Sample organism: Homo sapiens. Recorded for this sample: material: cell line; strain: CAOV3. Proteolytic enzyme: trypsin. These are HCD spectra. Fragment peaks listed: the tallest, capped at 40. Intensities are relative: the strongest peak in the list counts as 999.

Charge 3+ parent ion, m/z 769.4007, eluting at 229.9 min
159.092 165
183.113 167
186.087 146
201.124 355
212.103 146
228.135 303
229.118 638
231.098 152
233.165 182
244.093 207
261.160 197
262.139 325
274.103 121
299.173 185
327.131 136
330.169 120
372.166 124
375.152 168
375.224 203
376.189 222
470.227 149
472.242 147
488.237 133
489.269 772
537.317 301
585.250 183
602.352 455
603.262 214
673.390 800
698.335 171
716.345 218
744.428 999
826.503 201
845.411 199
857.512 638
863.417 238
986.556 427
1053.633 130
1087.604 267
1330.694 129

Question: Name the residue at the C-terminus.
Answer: It is lysine (K).

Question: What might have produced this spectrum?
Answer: LDTSADLFLDQTELAAINLDK
Conf.: confident

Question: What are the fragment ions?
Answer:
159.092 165 ?
183.113 167 ?
186.087 146 ?
201.124 355 a2
212.103 146 ?
228.135 303 int(IN)
229.118 638 b2
231.098 152 int(TE)
233.165 182 int(LF-CO)
244.093 207 int(DQ)
261.160 197 int(LF)
262.139 325 y2
274.103 121 int(SAD)
299.173 185 int(AIN)
327.131 136 ?
330.169 120 b3
372.166 124 ?
375.152 168 int(DTSA)
375.224 203 y3
376.189 222 int(DLF)
470.227 149 b5-H2O
472.242 147 y4-NH3
488.237 133 b5
489.269 772 y4
537.317 301 ?
585.250 183 b6-H2O
602.352 455 y5
603.262 214 b6
673.390 800 y6
698.335 171 b7-H2O
716.345 218 b7
744.428 999 y7
826.503 201 ?
845.411 199 b8-H2O
857.512 638 y8
863.417 238 b8
986.556 427 y9
1053.633 130 ?
1087.604 267 y10
1330.694 129 y12

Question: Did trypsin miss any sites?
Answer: Missed cleavages: none.